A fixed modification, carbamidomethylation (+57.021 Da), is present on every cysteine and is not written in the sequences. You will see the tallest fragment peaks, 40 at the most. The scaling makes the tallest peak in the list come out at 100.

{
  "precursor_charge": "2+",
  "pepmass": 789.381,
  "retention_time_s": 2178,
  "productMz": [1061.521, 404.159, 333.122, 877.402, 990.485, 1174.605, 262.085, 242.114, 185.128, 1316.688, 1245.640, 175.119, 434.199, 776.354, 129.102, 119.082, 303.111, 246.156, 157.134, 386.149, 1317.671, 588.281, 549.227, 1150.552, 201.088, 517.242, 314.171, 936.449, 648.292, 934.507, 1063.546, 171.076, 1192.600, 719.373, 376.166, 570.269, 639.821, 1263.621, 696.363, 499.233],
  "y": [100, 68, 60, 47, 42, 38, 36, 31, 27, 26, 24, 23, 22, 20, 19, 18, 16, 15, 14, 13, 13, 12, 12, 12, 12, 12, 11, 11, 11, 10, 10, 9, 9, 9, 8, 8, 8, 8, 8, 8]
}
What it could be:
1. TCAAIALTQVDSGDR, confident, 99%
Monoisotopic mass: 1576.7515 Da
Intensity explained: 75%
Cleavages seen: 11 of 14
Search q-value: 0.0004
From protein: 60S ribosomal protein L7a (PSYICH_LOCUS13198, A0A9P0D8N5)
Residues: 200-214
Species: Psylliodes chrysocephalus
Order not fixed by the main ion series: T1-C2, S12-D14
Ions assigned:
y1 175.119
y4 434.199
y5 549.227
y6 648.292
y7 776.354
y8 877.402
y9 990.485
y10 1061.521
y11 1174.605
y12 1245.640
y13 1316.688
b2 262.085
b3 333.122
b4 404.159
b5 517.242
b6 588.281
b4-H2O 386.149
b5-H2O 499.233
b6-H2O 570.269
a4 376.166
AI-CO internal 157.134
AI internal 185.128
CAA internal 303.111

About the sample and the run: The analysed material came from Psylliodes chrysocephalus. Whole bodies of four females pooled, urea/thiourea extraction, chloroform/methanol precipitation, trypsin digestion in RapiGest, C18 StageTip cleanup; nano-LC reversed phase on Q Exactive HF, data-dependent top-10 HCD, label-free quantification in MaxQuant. Sample details: material: whole body, adult females (pool of 4). The peptides result from digestion with trypsin. Peptides were fragmented with HCD.